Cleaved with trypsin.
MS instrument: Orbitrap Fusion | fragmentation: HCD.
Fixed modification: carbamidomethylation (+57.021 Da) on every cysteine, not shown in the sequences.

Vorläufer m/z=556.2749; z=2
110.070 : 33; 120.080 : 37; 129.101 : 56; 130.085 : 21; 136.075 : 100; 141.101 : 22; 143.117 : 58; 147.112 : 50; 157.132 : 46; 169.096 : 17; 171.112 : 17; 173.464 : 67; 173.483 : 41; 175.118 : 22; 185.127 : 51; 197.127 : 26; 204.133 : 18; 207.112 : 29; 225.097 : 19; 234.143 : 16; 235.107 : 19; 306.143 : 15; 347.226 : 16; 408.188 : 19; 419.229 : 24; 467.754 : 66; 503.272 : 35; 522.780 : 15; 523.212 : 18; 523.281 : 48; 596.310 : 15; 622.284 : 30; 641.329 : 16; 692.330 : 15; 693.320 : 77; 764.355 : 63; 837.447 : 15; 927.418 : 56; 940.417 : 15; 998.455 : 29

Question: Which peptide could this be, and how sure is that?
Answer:
1) IAYAAVDCTK - almost certain

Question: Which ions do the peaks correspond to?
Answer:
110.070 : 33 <unassigned>; 120.080 : 37 <unassigned>; 129.101 : 56 <y1-H2O>; 130.085 : 21 <y1-NH3>; 136.075 : 100 <immonium Y>; 141.101 : 22 <unassigned>; 143.117 : 58 <int. AV-CO>; 147.112 : 50 <y1>; 157.132 : 46 <a2>; 169.096 : 17 <unassigned>; 171.112 : 17 <int. AV>; 173.464 : 67 <unassigned>; 173.483 : 41 <unassigned>; 175.118 : 22 <unassigned>; 185.127 : 51 <b2>; 197.127 : 26 <unassigned>; 204.133 : 18 <unassigned>; 207.112 : 29 <int. AY-CO>; 225.097 : 19 <unassigned>; 234.143 : 16 <unassigned>; 235.107 : 19 <int. AY>; 306.143 : 15 <int. AYA>; 347.226 : 16 <unassigned>; 408.188 : 19 <y3>; 419.229 : 24 <b4>; 467.754 : 66 <unassigned>; 503.272 : 35 <unassigned>; 522.780 : 15 <unassigned>; 523.212 : 18 <y4>; 523.281 : 48 <unassigned>; 596.310 : 15 <unassigned>; 622.284 : 30 <y5>; 641.329 : 16 <unassigned>; 692.330 : 15 <unassigned>; 693.320 : 77 <y6>; 764.355 : 63 <y7>; 837.447 : 15 <unassigned>; 927.418 : 56 <y8>; 940.417 : 15 <unassigned>; 998.455 : 29 <y9>

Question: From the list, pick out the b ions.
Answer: b2 and b4.

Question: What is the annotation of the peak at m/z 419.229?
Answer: m/z 419.229 is due to b4, that is, the first 4 residues (IAYA), charge 1+.

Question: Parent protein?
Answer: Protein disulfide-isomerase A5 (ROHU_017027, A0A498NHN2), residues 443 to 452.